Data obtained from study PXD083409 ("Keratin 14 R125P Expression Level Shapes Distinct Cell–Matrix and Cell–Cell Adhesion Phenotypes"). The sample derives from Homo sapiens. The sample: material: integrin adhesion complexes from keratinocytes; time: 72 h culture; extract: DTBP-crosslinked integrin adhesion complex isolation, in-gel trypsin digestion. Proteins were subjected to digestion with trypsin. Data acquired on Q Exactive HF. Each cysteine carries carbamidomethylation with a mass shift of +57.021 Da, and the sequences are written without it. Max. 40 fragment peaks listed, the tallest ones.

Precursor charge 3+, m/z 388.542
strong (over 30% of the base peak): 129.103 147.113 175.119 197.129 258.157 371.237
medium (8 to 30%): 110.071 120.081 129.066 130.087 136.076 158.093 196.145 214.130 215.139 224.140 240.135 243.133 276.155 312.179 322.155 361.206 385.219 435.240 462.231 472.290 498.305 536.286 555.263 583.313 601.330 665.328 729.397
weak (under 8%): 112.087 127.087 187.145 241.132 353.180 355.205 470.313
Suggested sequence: QLEKETLM(+15.99)R [very high]
Mods: oxidation on M8; Molecular formula: C48H86N14O17S; Monoisotopic mass: 1162.6016 Da; Backbone bonds with an ion: 5 of 8; Protein: Lamin-B2 (LMNB2, Q03252); Protein positions: 197-205; Observed mass: 1162.604 Da; Order taken from the database: Q1-K4
Peak assignments:
112.087	immonium R-NH3
158.093	y1-NH3
175.119	y1
224.140	b2-H2O
258.157	y2-CH4SO
322.155	y2
353.180	b3-H2O
435.240	y3
472.290	y4-CH4SO
536.286	y4
601.330	y5-CH4SO
665.328	y5